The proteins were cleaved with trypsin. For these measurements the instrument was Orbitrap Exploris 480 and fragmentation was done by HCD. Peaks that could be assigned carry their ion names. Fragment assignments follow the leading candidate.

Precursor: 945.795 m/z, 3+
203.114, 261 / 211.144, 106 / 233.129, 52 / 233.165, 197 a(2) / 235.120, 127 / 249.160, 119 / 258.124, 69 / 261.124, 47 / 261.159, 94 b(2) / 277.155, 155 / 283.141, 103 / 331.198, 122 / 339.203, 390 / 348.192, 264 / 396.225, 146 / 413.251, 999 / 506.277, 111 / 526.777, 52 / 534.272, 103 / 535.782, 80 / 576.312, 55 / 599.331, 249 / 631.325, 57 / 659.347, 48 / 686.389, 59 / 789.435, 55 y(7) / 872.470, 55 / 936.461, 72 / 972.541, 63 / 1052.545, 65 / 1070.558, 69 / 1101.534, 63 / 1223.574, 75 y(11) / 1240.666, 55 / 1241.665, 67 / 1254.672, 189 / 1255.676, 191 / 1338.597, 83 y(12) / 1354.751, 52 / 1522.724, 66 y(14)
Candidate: LFC[Carbamidomethyl]TLGGNIHTVAIDGDFDAC[Carbamidomethyl]QALVK
Match probability: 0.60
Next best: other (confidence 0.40)